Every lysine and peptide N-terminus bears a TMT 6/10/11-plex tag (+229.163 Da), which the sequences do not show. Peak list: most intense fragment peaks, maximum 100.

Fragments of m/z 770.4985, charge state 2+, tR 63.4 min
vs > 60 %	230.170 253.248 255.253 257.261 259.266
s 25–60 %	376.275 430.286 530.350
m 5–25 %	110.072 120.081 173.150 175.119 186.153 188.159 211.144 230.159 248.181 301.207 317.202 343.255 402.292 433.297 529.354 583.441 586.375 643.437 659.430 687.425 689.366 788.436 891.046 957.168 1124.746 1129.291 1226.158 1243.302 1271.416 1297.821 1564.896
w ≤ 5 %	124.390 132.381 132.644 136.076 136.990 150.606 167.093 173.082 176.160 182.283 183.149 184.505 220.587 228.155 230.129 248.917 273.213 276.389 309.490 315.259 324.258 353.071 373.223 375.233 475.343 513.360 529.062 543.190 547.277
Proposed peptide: SLVGTPLIPGK - near certain, 99%
Calculated monoisotopic mass: 1538.9802 Da; Precursor mass error: +1.5 ppm; Intensity explained: 32%; Protein match: glucan endo-1,3-beta-D-glucosidase (KIW84_050188, A0A9D5AC29); Location: 291-301; Species: Pisum sativum; Neutral mass: 1538.982 Da; Order taken from the database: P6-L7
Assigned peaks:
376.275: y(1)
433.297: y(2)
530.350: y(3)
643.437: y(4)
317.202: b(1)
430.286: b(2)
529.354: b(3)
586.375: b(4)
687.425: b(5)
402.292: a(2)
659.430: a(5)
230.170: whole tag

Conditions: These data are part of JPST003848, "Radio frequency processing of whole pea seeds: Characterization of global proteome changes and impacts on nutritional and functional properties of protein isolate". The sample was prepared from Lathyrus oleraceus subsp. oleraceus. Sample details: material: seed protein isolate. The peptides result from digestion with trypsin. MS/MS acquired on Q Exactive.